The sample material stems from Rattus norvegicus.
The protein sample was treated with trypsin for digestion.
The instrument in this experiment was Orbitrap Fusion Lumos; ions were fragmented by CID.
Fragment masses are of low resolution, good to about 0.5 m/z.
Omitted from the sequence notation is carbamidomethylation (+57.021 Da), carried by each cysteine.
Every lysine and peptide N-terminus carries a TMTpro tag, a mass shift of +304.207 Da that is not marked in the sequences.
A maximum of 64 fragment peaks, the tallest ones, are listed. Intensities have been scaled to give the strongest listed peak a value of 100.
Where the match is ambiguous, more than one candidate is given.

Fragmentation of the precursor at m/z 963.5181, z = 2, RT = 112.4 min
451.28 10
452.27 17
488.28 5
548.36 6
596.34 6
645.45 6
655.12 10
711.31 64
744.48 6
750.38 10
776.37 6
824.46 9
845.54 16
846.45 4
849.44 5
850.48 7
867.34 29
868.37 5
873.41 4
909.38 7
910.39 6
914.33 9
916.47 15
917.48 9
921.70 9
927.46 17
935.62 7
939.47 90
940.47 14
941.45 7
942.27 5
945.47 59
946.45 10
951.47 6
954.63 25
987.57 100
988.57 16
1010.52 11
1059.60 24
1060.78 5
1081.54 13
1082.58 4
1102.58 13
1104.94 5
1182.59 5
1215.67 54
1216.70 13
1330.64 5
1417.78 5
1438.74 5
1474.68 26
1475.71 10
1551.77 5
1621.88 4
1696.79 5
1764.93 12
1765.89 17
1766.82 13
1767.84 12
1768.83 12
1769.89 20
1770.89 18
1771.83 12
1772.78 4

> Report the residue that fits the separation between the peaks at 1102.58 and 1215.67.
The difference is 113.09, which corresponds to leucine or isoleucine (L/I), residue mass 113.08.

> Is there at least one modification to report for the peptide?
No, none to report.

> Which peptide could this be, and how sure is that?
{"FGSDLDAATQQLLSR": 0.99}

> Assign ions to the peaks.
y4 488.28
y6 744.48
y7 845.54
y8 916.47
y9 987.57
y10 1102.58
y11 1215.67
y12 1330.64
y13 1417.78
y14 1474.68
b1 452.27
b3 596.34
b4 711.31
b5 824.46
b6 939.47
b7 1010.52
b8 1081.54
b9 1182.59
b11 1438.74
b12 1551.77
precursor-H2O^2 954.63
y7+i 846.45
y8+i 917.48
b6+i 940.47
y9+i 988.57
b8+i 1082.58
y11+i 1216.70
y14+i 1475.71